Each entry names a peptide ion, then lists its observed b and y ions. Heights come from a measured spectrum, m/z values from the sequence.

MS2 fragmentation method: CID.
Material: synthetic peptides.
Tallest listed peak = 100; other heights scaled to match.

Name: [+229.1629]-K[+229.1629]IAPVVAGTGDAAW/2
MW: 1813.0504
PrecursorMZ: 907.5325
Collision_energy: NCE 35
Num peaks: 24
519.220 2 y5
569.392 9 b7^2
587.428 5 b1
597.902 12 b8^2
620.267 2 y6
648.426 19 b9^2
676.937 4 b10^2
677.289 8 y7
700.512 7 b2
734.450 93 b11^2
748.326 6 y8
769.969 99 b12^2
771.549 20 b3
805.488 100 b13^2
847.394 3 y9
868.602 2 b4
967.670 12 b5
1043.516 4 y11
1066.739 21 b6
1114.553 2 y12
1137.776 18 b7
1194.797 5 b8
1295.845 3 b9
1467.894 1 b11

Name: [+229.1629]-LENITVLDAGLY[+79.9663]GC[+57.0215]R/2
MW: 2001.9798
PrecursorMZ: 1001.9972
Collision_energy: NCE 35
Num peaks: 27
343.254 5 b1
392.171 2 y3
472.297 10 b2
586.340 16 b3
602.265 1 y10^2
635.201 4 y4
699.424 17 b4
748.285 3 y5
800.472 16 b5
805.306 12 y6
830.874 10 y14^2
876.343 100 y7
899.540 23 b6
991.370 6 y8
1012.624 11 b7
1104.454 20 y9
1127.651 83 b8
1198.688 9 b9
1203.523 10 y10
1255.710 5 b10
1304.570 17 y11
1368.794 4 b11
1417.655 4 y12
1531.698 8 y13
1611.823 2 b12
1660.740 2 y14
1828.875 3 b14

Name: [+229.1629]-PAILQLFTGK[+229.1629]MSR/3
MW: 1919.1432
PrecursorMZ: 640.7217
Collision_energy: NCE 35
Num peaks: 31
262.151 3 y2
327.223 3 b1
375.728 11 y4^2
393.191 11 y3
398.260 42 b2
404.239 17 y5^2
454.763 17 y6^2
511.344 100 b3
528.297 36 y7^2
584.839 44 y8^2
624.428 61 b4
648.868 16 y9^2
705.410 72 y10^2
750.449 12 y4
752.487 91 b5
761.952 44 y11^2
764.487 27 b10^2
797.471 36 y12^2
807.471 28 y5
830.007 30 b11^2
865.571 56 b6
873.523 80 b12^2
908.518 34 y6
1012.639 14 b7
1055.587 31 y7
1113.687 5 b8
1168.671 17 y8
1170.708 3 b9
1296.730 11 y9
1409.814 9 y10
1522.898 2 y11

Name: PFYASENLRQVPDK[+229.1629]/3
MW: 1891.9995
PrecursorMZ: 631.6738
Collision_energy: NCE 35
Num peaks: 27
245.128 10 b2
294.681 8 y3^2
376.276 14 y1
408.192 8 b3
479.229 7 b4
486.295 7 y6^2
491.303 5 y2
539.769 5 b9^2
542.837 5 y7^2
566.261 3 b5
588.355 100 y3
599.859 24 y8^2
603.799 42 b10^2
653.333 81 b11^2
664.380 7 y9^2
687.424 3 y4
695.304 2 b6
701.859 3 b12^2
707.896 32 y10^2
743.415 36 y11^2
759.373 2 b13^2
815.482 3 y5
824.946 85 y12^2
898.481 15 y13^2
1078.532 2 b9
1206.590 2 b10
1305.659 2 b11